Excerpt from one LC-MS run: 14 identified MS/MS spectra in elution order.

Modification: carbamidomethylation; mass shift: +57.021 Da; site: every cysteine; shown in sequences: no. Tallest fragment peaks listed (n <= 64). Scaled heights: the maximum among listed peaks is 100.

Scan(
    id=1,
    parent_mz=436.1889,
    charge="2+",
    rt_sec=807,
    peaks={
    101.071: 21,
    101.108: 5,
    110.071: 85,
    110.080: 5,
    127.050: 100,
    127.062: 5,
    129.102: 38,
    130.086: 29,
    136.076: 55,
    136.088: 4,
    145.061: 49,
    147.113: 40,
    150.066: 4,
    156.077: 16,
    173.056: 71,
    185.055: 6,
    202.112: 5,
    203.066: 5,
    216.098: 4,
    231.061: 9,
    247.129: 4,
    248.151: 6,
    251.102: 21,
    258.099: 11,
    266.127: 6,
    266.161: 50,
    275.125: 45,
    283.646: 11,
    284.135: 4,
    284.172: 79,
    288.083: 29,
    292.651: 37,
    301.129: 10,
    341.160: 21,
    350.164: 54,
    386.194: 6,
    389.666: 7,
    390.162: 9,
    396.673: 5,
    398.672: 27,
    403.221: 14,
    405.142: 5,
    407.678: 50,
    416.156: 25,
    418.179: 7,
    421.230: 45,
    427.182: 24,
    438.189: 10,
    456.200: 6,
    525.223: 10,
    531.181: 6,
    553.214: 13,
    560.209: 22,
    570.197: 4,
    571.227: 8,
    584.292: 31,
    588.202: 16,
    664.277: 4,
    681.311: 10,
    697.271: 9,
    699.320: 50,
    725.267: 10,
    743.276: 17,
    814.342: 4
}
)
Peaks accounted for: imm. K at 101.11 | imm. H at 110.07 | y1-H2O at 129.10 | y1-NH3 at 130.09 | imm. Y at 136.08 | a2 at 145.06 | y1 at 147.11 | b2 at 173.06 | internal DD-CO at 203.07 | internal DD at 231.06 | internal HH-CO at 247.13 | y2-H2O at 266.16 | internal HH at 275.13 | y4-NH3^2 at 284.14 | y2 at 284.17 | b3 at 288.08 | y4^2 at 292.65 | internal YH at 301.13 | y5-H2O^2 at 341.16 | y5^2 at 350.16 | y6-H2O^2 at 398.67 | y3-H2O at 403.22 | y6^2 at 407.68 | internal DYH at 416.16 | y3 at 421.23 | precursor-H2O^2 at 427.18 | internal YHH at 438.19 | internal DDYH at 531.18 | internal DYHH at 553.21 | a5 at 560.21 | b5-H2O at 570.20 | y4 at 584.29 | b5 at 588.20 | y5-H2O at 681.31 | a6 at 697.27 | y5 at 699.32 | b6 at 725.27 | y6 at 814.34
Candidate sequences:
1. GDDYHHK (0.99)
Modifications: none | Calculated monoisotopic mass: 870.3620 Da | Intensity explained: 78% | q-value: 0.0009

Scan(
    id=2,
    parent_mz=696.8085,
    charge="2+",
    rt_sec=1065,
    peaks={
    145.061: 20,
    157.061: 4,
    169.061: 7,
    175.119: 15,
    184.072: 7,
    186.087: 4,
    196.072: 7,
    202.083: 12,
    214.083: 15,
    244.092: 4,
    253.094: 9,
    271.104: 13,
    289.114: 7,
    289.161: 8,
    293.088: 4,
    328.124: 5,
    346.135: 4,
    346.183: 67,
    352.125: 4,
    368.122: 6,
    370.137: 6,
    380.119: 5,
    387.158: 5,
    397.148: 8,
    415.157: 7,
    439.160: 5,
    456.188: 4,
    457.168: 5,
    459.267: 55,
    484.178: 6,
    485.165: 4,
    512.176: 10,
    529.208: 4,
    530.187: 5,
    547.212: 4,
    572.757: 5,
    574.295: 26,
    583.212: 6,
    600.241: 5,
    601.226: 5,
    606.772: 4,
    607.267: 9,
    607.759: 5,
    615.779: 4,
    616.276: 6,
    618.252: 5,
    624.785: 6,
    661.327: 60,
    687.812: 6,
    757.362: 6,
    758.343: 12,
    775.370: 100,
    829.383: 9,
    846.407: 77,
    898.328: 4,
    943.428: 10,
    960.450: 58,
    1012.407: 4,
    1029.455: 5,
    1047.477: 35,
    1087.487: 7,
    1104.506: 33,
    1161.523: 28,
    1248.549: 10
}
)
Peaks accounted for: b2 at 145.06 | y1 at 175.12 | internal SN-H2O at 184.07 | internal NA at 186.09 | internal SN at 202.08 | b3-H2O at 214.08 | b4-H2O at 271.10 | b4 at 289.11 | y2 at 289.16 | b5-H2O at 328.12 | b5 at 346.14 | y3 at 346.18 | b6-H2O at 415.16 | y4 at 459.27 | b7-NH3 at 530.19 | b7 at 547.21 | y12-NH3^2 at 572.76 | y5 at 574.30 | b8-H2O at 600.24 | b8-NH3 at 601.23 | y13-H2O^2 at 615.78 | y13-NH3^2 at 616.28 | b8 at 618.25 | y13^2 at 624.79 | y6 at 661.33 | precursor-H2O^2 at 687.81 | y7-H2O at 757.36 | y7-NH3 at 758.34 | y7 at 775.37 | y8-NH3 at 829.38 | y8 at 846.41 | y9-NH3 at 943.43 | y9 at 960.45 | y10 at 1047.48 | y11-NH3 at 1087.49 | y11 at 1104.51 | y12 at 1161.52 | y13 at 1248.55
Candidate sequences:
1. GSSGGSNANSDIGNR (0.99)
Modifications: none | Calculated monoisotopic mass: 1391.6025 Da | Intensity explained: 84% | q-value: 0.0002

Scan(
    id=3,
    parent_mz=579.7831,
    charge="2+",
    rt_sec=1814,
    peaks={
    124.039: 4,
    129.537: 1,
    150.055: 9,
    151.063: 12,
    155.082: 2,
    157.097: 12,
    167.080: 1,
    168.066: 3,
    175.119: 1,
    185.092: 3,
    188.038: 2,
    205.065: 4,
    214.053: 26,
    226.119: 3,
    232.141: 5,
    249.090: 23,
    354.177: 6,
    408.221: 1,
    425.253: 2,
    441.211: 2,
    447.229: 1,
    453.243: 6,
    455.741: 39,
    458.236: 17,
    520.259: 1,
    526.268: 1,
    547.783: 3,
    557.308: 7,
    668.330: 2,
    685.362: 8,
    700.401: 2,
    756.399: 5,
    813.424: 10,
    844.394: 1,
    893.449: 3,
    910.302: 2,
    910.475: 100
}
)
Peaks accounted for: internal PG at 155.08 | y1 at 175.12 | b2-CH4SO at 185.09 | internal PGA at 226.12 | y2 at 232.14 | b2 at 249.09 | internal PGAQ at 354.18 | y4-NH3 at 441.21 | y9-NH3^2 at 447.23 | internal PGAQV at 453.24 | y9^2 at 455.74 | y4 at 458.24 | y10-H2O^2 at 520.26 | precursor-CH4SO^2 at 547.78 | y5 at 557.31 | y6-NH3 at 668.33 | y6 at 685.36 | y7 at 756.40 | y8 at 813.42 | y9-NH3 at 893.45 | y9 at 910.48
Candidate sequences:
1. TM[+15.9949]PGAQVPEGR (0.99)
Modifications: oxidation on M2 | Calculated monoisotopic mass: 1157.5499 Da | Intensity explained: 75% | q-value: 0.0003

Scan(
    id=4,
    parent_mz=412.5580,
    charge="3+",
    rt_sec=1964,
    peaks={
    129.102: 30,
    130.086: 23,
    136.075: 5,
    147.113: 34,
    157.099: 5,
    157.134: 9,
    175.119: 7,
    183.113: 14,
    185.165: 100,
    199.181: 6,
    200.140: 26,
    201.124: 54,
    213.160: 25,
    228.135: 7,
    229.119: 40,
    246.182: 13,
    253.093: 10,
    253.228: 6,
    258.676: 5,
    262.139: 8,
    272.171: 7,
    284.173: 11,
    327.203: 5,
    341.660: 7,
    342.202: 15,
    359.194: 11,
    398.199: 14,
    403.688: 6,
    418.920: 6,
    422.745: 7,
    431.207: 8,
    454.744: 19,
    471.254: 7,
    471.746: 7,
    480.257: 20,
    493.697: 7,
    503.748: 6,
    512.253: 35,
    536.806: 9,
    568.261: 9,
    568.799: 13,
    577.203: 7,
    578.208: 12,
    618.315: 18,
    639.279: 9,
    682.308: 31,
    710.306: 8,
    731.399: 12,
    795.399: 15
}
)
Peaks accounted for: y1-H2O at 129.10 | y1-NH3 at 130.09 | y1 at 147.11 | a2 at 185.17 | internal IN-CO at 200.14 | internal ID-CO at 201.12 | b2 at 213.16 | internal IN at 228.14 | internal ID at 229.12 | y2 at 284.17 | y5^2 at 341.66 | internal IDL at 342.20 | y6^2 at 398.20 | y7-CH4SO^2 at 422.75 | y3 at 431.21 | y7^2 at 454.74 | y8-CH4SO^2 at 480.26 | y8-NH3^2 at 503.75 | y8^2 at 512.25 | y4 at 568.26 | y9^2 at 568.80 | y5-CH4SO at 618.32 | y5 at 682.31 | y6-CH4SO at 731.40 | y6 at 795.40
Candidate sequences:
1. VIDLINHM[+15.9949]HK (0.99)
Modifications: oxidation on M8 | Calculated monoisotopic mass: 1234.6492 Da | Intensity explained: 75% | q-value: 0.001

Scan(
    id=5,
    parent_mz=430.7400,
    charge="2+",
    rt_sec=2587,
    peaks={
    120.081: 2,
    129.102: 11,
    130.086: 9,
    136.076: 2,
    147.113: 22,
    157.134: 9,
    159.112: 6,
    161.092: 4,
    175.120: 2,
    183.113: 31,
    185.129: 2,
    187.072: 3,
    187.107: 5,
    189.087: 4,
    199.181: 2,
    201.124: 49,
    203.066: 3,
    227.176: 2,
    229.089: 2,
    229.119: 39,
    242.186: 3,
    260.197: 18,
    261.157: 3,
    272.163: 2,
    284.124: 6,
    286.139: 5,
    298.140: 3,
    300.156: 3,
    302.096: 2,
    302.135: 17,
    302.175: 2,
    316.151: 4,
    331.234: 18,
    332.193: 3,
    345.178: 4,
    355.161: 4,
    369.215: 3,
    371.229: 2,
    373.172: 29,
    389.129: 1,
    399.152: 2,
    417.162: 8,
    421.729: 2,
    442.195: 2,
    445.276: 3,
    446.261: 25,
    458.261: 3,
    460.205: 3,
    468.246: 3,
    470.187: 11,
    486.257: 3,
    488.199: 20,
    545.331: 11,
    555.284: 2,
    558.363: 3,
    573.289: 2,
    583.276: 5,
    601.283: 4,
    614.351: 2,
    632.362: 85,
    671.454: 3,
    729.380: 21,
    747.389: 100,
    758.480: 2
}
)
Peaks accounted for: y1-H2O at 129.10 | y1-NH3 at 130.09 | y1 at 147.11 | internal AI-CO at 157.13 | internal SV-CO at 159.11 | internal AI at 185.13 | internal DA at 187.07 | internal SV at 187.11 | a2 at 201.12 | internal DS at 203.07 | b2 at 229.12 | y2-H2O at 242.19 | y2 at 260.20 | internal DSV-H2O at 284.12 | internal VDA at 286.14 | b3-H2O at 298.14 | internal DAI at 300.16 | internal DSV at 302.14 | b3 at 316.15 | y3 at 331.23 | internal SVDA at 373.17 | internal DSVD at 417.16 | y4 at 446.26 | y5 at 545.33 | a6 at 573.29 | b6-H2O at 583.28 | b6 at 601.28 | y6-H2O at 614.35 | y6 at 632.36 | y7-H2O at 729.38 | y7 at 747.39
Candidate sequences:
1. LDSVDAIK (0.99)
Modifications: none | Calculated monoisotopic mass: 859.4651 Da | Intensity explained: 80% | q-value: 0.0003

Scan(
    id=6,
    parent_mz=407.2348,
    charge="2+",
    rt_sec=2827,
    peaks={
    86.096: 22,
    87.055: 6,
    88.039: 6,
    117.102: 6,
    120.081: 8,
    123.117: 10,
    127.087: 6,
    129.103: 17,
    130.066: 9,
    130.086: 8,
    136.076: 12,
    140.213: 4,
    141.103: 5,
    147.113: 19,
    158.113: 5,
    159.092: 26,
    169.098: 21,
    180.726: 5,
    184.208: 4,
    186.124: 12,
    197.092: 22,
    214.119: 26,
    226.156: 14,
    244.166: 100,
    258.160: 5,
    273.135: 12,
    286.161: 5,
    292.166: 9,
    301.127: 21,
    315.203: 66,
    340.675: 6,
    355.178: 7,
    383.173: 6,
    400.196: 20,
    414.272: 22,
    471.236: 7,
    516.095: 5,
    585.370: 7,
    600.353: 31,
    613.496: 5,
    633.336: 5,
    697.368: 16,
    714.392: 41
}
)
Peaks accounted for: imm. N at 87.06 | y1-H2O at 129.10 | y1-NH3 at 130.09 | internal AP-CO at 141.10 | y1 at 147.11 | imm. W at 159.09 | internal AP at 169.10 | a2 at 186.12 | b2-NH3 at 197.09 | b2 at 214.12 | y2-H2O at 226.16 | y2 at 244.17 | internal NW-CO at 273.14 | y5-NH3^2 at 292.17 | internal NW at 301.13 | y3 at 315.20 | b3-NH3 at 383.17 | b3 at 400.20 | y4 at 414.27 | internal NWVA at 471.24 | y5 at 600.35 | y6-NH3 at 697.37 | y6 at 714.39
Candidate sequences:
1. VNWVAPK (0.99)
Modifications: none | Calculated monoisotopic mass: 812.4545 Da | Intensity explained: 79% | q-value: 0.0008

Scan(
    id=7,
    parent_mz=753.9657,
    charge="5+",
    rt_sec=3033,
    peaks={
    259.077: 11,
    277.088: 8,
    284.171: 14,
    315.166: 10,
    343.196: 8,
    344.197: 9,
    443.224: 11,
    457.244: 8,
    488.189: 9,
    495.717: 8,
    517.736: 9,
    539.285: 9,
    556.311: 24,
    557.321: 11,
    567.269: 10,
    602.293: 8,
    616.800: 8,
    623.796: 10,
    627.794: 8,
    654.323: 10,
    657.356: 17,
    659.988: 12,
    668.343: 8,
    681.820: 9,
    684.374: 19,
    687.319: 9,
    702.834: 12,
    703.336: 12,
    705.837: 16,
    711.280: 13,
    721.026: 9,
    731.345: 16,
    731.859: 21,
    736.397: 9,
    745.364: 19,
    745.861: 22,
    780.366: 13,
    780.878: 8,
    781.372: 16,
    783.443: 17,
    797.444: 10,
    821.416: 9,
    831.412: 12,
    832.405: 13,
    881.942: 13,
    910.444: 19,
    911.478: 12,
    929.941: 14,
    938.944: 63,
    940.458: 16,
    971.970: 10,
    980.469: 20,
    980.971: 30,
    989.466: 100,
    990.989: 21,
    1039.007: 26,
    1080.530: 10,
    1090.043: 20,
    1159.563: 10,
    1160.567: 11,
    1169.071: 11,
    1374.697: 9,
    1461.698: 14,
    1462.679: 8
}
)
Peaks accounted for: internal M[+15.9949]E-H2O at 259.08 | internal M[+15.9949]E at 277.09 | y2 at 284.17 | internal TNV at 315.17 | b3 at 343.20 | b4 at 457.24 | b5-NH3 at 539.29 | b5 at 556.31 | y10^2 at 623.80 | y18^3 at 659.99 | b6 at 684.37 | y12^2 at 731.35 | y6 at 780.37 | y13^2 at 780.88 | b7 at 783.44 | y14^2 at 831.41 | y15^2 at 881.94 | y16^2 at 910.44 | b8 at 911.48 | y17-H2O^2 at 929.94 | y17^2 at 938.94 | y18-H2O^2 at 980.47 | y18-NH3^2 at 980.97 | y18^2 at 989.47 | y19^2 at 1039.01 | y20-H2O^2 at 1080.53 | y22-H2O^2 at 1159.56 | y12 at 1461.70
Candidate sequences:
1. LQTNVQVQM[+15.9949]ETAAGTTVTGGTTVSQHTEVTHEEHK (0.90)
Modifications: oxidation on M9 | Calculated monoisotopic mass: 3764.7912 Da | Intensity explained: 55% | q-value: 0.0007

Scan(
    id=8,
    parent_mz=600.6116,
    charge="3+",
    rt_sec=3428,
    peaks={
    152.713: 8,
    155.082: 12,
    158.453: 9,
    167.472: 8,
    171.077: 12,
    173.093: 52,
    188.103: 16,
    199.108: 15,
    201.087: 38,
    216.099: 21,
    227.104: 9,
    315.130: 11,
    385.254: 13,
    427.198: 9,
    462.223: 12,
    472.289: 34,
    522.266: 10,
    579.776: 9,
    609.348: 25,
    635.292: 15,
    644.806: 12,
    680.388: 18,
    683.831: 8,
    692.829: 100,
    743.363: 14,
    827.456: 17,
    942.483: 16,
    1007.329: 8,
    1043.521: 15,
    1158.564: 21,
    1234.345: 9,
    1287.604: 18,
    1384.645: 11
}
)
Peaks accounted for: a2 at 173.09 | internal NT-CO at 188.10 | internal TP at 199.11 | b2 at 201.09 | internal NT at 216.10 | internal PE at 227.10 | b3 at 315.13 | y3 at 385.25 | y4 at 472.29 | y9^2 at 522.27 | y10^2 at 579.78 | y5 at 609.35 | y11-H2O^2 at 635.29 | y6 at 680.39 | y12-H2O^2 at 683.83 | y12^2 at 692.83 | y13^2 at 743.36 | y7 at 827.46 | y8 at 942.48 | y9 at 1043.52 | y10 at 1158.56 | y11 at 1287.60 | y12 at 1384.65
Candidate sequences:
1. AENTPEDTDFAHSPLR (0.99)
Modifications: none | Calculated monoisotopic mass: 1798.8122 Da | Intensity explained: 84% | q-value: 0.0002

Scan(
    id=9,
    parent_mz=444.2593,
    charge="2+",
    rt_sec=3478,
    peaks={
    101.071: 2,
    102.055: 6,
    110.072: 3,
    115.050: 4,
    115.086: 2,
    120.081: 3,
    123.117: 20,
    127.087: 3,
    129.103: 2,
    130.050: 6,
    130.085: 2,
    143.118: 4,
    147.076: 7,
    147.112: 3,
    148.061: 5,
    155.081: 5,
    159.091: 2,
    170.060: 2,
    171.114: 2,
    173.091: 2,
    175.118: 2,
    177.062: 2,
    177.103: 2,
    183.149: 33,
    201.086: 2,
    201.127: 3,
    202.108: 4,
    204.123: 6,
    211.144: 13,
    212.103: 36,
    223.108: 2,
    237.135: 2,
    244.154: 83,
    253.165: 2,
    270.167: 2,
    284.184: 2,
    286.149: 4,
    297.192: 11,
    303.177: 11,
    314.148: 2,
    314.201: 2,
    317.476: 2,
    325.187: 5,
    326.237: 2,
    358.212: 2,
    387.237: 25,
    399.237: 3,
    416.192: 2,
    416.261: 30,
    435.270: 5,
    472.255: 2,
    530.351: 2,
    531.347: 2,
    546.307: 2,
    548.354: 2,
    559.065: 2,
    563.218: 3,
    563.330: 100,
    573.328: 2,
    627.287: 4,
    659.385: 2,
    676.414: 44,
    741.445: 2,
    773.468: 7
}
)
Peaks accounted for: imm. Q at 101.07 | b2 at 115.05 | imm. F at 120.08 | internal GP-CO at 127.09 | y1-NH3 at 130.05 | y1 at 147.08 | internal GP at 155.08 | internal PL-CO at 183.15 | internal PL at 211.14 | b3 at 212.10 | y2-NH3 at 286.15 | a4 at 297.19 | y2 at 303.18 | b4 at 325.19 | internal PLF at 358.21 | y6^2 at 387.24 | y3-NH3 at 399.24 | y3 at 416.26 | b5 at 472.26 | y4-NH3 at 546.31 | y4 at 563.33 | y5-NH3 at 659.39 | y5 at 676.41 | b7 at 741.45 | y6 at 773.47
Candidate sequences:
1. GGPLFIRQ (0.99)
Modifications: none | Calculated monoisotopic mass: 886.5025 Da | Intensity explained: 65% | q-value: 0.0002

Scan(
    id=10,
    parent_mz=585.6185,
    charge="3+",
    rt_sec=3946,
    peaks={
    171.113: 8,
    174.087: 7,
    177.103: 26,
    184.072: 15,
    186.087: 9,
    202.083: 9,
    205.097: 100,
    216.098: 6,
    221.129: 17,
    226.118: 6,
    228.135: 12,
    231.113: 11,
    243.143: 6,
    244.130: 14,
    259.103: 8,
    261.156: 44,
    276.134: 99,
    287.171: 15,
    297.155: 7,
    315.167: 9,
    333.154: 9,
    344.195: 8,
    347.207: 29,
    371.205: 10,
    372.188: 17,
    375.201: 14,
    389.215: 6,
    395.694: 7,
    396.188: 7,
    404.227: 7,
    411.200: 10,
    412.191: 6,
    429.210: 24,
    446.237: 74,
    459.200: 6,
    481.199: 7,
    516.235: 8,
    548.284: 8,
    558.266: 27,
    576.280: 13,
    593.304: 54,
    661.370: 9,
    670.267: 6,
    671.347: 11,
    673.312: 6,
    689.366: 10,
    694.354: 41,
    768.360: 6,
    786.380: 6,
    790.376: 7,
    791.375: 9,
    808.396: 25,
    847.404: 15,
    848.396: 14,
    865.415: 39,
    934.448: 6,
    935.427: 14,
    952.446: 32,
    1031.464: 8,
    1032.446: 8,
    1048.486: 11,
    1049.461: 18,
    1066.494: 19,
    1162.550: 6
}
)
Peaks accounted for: internal AV at 171.11 | internal NS-CO at 174.09 | a2 at 177.10 | internal NS-H2O at 184.07 | internal GQ at 186.09 | internal NS at 202.08 | b2 at 205.10 | internal NT at 216.10 | internal LN at 228.14 | y2-NH3 at 244.13 | internal NSG at 259.10 | y2 at 261.16 | b3 at 276.13 | y5^2 at 297.16 | internal LNS at 315.17 | internal FGQ at 333.15 | a4 at 347.21 | y3-H2O at 371.21 | y3-NH3 at 372.19 | b4 at 375.20 | y3 at 389.22 | y7-H2O^2 at 395.69 | y7-NH3^2 at 396.19 | y4-NH3 at 429.21 | y4 at 446.24 | a7 at 548.28 | b7-H2O at 558.27 | b7 at 576.28 | y5 at 593.30 | a8 at 661.37 | b8-H2O at 671.35 | b8 at 689.37 | y6 at 694.35 | b9-NH3 at 786.38 | y7-H2O at 790.38 | y7-NH3 at 791.38 | y7 at 808.40 | y8-H2O at 847.40 | y8-NH3 at 848.40 | y8 at 865.42 | y9-H2O at 934.45 | y9-NH3 at 935.43 | y9 at 952.45 | y10-H2O at 1048.49 | y10-NH3 at 1049.46 | y10 at 1066.49 | b13 at 1162.55
Candidate sequences:
1. FGAVGSGLNSGNTFGQNK (0.99)
Modifications: none | Calculated monoisotopic mass: 1753.8384 Da | Intensity explained: 87% | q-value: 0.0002

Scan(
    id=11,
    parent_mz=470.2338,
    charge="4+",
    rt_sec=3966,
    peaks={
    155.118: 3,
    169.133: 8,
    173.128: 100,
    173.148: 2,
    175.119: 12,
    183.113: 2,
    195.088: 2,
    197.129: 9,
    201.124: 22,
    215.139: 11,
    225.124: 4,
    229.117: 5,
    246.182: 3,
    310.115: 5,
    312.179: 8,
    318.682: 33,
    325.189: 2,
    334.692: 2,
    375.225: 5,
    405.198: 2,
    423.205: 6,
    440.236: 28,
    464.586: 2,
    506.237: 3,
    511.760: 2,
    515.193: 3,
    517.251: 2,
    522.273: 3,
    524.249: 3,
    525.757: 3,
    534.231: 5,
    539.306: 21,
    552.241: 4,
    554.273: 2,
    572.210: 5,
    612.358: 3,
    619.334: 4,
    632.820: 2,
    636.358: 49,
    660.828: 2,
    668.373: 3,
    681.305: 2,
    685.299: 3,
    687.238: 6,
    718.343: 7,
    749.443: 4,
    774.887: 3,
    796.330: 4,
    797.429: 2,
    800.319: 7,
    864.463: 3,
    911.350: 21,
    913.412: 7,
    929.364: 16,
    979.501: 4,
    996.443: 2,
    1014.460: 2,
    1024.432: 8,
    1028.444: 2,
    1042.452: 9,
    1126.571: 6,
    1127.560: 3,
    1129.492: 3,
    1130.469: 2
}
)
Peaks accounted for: internal PV-CO at 169.13 | a2 at 173.13 | y1 at 175.12 | b2-H2O at 183.11 | internal GH at 195.09 | internal PV at 197.13 | b2 at 201.12 | internal VE at 229.12 | internal DGH at 310.12 | y2 at 312.18 | y5^2 at 318.68 | internal PVQ at 325.19 | y6^2 at 375.23 | y3-NH3 at 423.21 | y3 at 440.24 | internal HFDD at 515.19 | y4-NH3 at 522.27 | y4 at 539.31 | y5-NH3 at 619.33 | y5 at 636.36 | y11^2 at 660.83 | y12^2 at 718.34 | y6 at 749.44 | y13^2 at 774.89 | y7 at 864.46 | y8 at 979.50 | b9-H2O at 996.44 | b9 at 1014.46 | y9 at 1126.57 | b10 at 1129.49
Candidate sequences:
1. TVELDGHFDDLPVQHR (0.99)
Modifications: none | Calculated monoisotopic mass: 1876.9068 Da | Intensity explained: 70% | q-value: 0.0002

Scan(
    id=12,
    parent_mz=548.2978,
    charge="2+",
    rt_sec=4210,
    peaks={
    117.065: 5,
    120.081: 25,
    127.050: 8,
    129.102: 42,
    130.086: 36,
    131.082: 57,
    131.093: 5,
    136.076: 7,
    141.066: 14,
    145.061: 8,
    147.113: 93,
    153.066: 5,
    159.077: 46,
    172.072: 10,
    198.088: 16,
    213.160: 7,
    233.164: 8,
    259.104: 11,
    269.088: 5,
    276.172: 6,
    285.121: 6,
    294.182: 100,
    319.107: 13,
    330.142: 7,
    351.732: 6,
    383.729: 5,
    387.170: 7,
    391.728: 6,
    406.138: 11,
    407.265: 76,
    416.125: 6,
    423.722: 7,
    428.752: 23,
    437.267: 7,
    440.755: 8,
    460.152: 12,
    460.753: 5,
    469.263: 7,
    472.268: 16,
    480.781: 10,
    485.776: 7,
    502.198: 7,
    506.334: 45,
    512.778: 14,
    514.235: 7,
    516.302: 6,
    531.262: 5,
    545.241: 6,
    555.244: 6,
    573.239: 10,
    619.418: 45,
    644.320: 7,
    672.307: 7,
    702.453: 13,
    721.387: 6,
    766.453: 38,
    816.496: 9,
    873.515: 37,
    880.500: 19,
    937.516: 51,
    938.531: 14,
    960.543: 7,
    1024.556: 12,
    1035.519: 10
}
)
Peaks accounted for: internal SG-CO at 117.07 | imm. F at 120.08 | internal SG-H2O at 127.05 | y1-H2O at 129.10 | y1-NH3 at 130.09 | a2 at 131.08 | b2-H2O at 141.07 | internal SG at 145.06 | y1 at 147.11 | b2 at 159.08 | internal GN at 172.07 | b3-H2O at 198.09 | internal LV at 213.16 | internal SGN at 259.10 | y2-H2O at 276.17 | y2 at 294.18 | internal GNM[+15.9949] at 319.11 | b4 at 330.14 | y6-CH4SO^2 at 351.73 | y6^2 at 383.73 | internal SGNM[+15.9949] at 406.14 | y3 at 407.27 | y8-CH4SO^2 at 437.27 | y7^2 at 440.76 | b5-NH3 at 460.15 | y8-NH3^2 at 460.75 | y8^2 at 469.26 | y9-CH4SO^2 at 480.78 | y4 at 506.33 | y9^2 at 512.78 | precursor-CH4SO^2 at 516.30 | b6-NH3 at 573.24 | y5 at 619.42 | b7-NH3 at 672.31 | y6-CH4SO at 702.45 | y6 at 766.45 | y7-CH4SO at 816.50 | y8-CH4SO at 873.52 | y7 at 880.50 | y8 at 937.52 | y9 at 1024.56
Candidate sequences:
1. ASGNM[+15.9949]LVLFK (0.99)
Modifications: oxidation on M5 | Calculated monoisotopic mass: 1094.5794 Da | Intensity explained: 84% | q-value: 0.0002

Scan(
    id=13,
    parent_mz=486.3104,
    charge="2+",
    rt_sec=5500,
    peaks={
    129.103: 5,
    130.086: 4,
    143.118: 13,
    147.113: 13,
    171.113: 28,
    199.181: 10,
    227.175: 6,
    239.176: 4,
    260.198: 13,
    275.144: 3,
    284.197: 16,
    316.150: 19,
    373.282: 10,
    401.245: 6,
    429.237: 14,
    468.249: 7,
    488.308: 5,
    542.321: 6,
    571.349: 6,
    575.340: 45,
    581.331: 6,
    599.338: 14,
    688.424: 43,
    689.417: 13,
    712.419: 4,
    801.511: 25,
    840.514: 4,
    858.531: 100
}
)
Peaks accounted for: y1-H2O at 129.10 | y1-NH3 at 130.09 | a2 at 143.12 | y1 at 147.11 | b2 at 171.11 | internal LI-CO at 199.18 | internal LI at 227.18 | y2 at 260.20 | b3 at 284.20 | internal ISD at 316.15 | y3 at 373.28 | internal LISD at 429.24 | y4 at 488.31 | a6 at 571.35 | y5 at 575.34 | b6-H2O at 581.33 | b6 at 599.34 | y6 at 688.42 | b7 at 712.42 | y7 at 801.51 | y8-H2O at 840.51 | y8 at 858.53
Candidate sequences:
1. IGLISDIIK (0.99)
Modifications: none | Calculated monoisotopic mass: 970.6063 Da | Intensity explained: 91% | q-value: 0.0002

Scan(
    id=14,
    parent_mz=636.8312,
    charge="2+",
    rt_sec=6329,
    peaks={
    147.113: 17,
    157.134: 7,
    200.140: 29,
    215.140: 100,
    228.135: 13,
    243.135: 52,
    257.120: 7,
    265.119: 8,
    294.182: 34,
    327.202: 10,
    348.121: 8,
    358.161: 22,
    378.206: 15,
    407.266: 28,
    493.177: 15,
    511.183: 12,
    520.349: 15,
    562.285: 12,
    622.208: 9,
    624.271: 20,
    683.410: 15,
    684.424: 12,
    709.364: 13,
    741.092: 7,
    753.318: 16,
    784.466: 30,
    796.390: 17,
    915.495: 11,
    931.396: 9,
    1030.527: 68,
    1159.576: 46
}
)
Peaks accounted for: y1 at 147.11 | a2 at 215.14 | b2 at 243.14 | internal TY at 265.12 | y2 at 294.18 | internal DMT at 348.12 | b3 at 358.16 | y3 at 407.27 | internal DMTY at 511.18 | y4 at 520.35 | y5 at 683.41 | b6 at 753.32 | y6 at 784.47 | y7 at 915.50 | y8 at 1030.53 | y9 at 1159.58
Candidate sequences:
1. IEDMTYLIFK (0.99)
Modifications: none | Calculated monoisotopic mass: 1271.6472 Da | Intensity explained: 71% | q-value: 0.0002

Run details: The study's record names Ramazzottius varieornatus and Hypsibius exemplaris. Experimental condition: material: storage cells; treatment: starved 48 h. Digestion: trypsin. Data were collected with HCD fragmentation on Orbitrap Exploris 480.